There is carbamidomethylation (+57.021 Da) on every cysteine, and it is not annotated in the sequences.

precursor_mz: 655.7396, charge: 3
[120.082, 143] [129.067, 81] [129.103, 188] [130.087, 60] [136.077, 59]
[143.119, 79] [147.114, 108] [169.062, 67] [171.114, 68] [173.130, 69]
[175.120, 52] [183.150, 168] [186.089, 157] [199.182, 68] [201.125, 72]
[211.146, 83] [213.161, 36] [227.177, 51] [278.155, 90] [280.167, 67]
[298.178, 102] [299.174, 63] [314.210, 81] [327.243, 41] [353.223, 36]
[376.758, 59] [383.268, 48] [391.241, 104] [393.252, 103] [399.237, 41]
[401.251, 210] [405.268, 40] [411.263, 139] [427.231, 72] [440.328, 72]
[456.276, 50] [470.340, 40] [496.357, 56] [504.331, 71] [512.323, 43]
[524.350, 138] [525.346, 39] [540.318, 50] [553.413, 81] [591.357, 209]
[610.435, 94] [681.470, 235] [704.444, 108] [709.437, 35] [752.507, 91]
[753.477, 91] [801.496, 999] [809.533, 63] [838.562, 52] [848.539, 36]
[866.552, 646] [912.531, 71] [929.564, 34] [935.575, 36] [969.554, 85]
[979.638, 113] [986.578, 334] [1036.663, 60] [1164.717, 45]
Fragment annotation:
* 147.114 = y1 +K
* 278.155 = y2 +M
* 391.241 = y3 +L
* 504.331 = y4 +L
* 591.357 = y5 +S
* 704.444 = y6 +L
* 801.496 = y7 +P
* 401.251 = y7++
* 929.564 = y8 +Q
* 986.578 = y9 +G
* 327.243 = b3 +KVV
* 440.328 = b4 +I
* 553.413 = b5 +L
* 610.435 = b6 +G
* 681.470 = b7 +A
* 752.507 = b8 +A
* 376.758 = b8++
* 809.533 = b9 +G
* 405.268 = b9++
* 866.552 = b10 +G
* 979.638 = b11 +I
* 1036.663 = b12 +G
* 1164.717 = b13 +Q
* 129.103 = y1-H2O
* 130.087 = y1-NH3
* 912.531 = y8-NH3
* 456.276 = y8-H2O++
* 969.554 = y9-NH3
* 211.146 = b2-NH3
* 848.539 = b10-H2O
* 838.562 = a10
* 129.067 = internal-GA
* 143.119 = internal-LG-CO
* 171.114 = internal-LG
* 173.130 = internal-LS-CO
* 186.089 = internal-GQ
* 199.182 = internal-IL-CO
* 201.125 = internal-LS
* 213.161 = internal-VI
* 227.177 = internal-IL
* 280.167 = internal-PLS-H2O
* 298.178 = internal-PLS
* 299.174 = internal-IGQ
* 314.210 = internal-LSL
* 383.268 = internal-VILG
* 411.263 = internal-PLSL
* 524.350 = internal-PLSLL
Hits:
* KVVILGAAGGIGQPLSLLMK 99%
Mods: none | Chemical formula: C90H161N23O23S | Calculated mass: 1964.1856 Da | Mass error: +5.8 ppm | Intensity explained: 84% | Backbone bonds with an ion: 17 of 19 | Precursor neutral mass: 1964.197 Da | Stretches of unproven order: K1-V3

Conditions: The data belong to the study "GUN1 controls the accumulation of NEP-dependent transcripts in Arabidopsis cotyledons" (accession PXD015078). Species of origin: Arabidopsis thaliana. Recorded for this sample: strain: Col-0; genotype: wild type; material: seedlings (cotyledons); treatment: lincomycin; time: 6 days after sowing; extract: soluble protein fraction. Digestion: trypsin. Instrument of acquisition: Q Exactive.